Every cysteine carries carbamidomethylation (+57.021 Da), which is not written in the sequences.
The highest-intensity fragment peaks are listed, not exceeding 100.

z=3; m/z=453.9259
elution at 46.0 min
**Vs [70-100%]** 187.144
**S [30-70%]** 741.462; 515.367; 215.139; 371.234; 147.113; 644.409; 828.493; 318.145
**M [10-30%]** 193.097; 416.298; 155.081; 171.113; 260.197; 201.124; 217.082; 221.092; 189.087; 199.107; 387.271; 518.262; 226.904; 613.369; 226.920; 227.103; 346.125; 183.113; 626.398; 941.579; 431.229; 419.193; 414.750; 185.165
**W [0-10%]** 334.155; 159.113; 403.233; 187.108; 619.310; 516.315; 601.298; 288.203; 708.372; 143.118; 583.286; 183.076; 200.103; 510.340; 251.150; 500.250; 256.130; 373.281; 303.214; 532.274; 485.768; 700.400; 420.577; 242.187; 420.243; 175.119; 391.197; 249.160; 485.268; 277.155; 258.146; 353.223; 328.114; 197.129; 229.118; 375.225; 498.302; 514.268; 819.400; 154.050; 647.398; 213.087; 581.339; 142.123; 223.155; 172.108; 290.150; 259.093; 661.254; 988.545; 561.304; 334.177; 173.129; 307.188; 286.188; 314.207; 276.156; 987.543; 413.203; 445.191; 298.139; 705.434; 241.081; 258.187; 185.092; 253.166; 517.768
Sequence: TPGYLSPEVLRK
Est. probability: 99%
Molecular formula: C62H102N16O18
Calculated mass: 1358.7558 Da
Share of listed intensity explained: 42%
Cleavages seen: 11 of 11
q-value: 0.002
Measured neutral mass: 1358.756 Da
Peak identities: 147.11 y(1), 303.21 y(2), 416.30 y(3), 515.37 y(4), 258.19 y(4)++, 644.41 y(5), 741.46 y(6), 371.23 y(6)++, 828.49 y(7), 414.75 y(7)++, 941.58 y(8), 581.34 y(10)++, 420.24 y(11)+++, 199.11 b(2), 256.13 b(3), 419.19 b(4), 532.27 b(5), 619.31 b(6), 286.19 y(2)-NH3, 626.40 y(5)-H2O, 514.27 b(5)-H2O, 601.30 b(6)-H2O, 171.11 a(2), 391.20 a(4), 318.15 int. PGY, 334.18 int. GYL, 413.20 int. SPEV, 431.23 int. PGYL, 498.30 int. EVLR, 518.26 int. PGYLS, 420.58 y(11)+++ 13C

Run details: The peptides result from digestion with trypsin. Measured on Orbitrap Exploris 480 (HCD).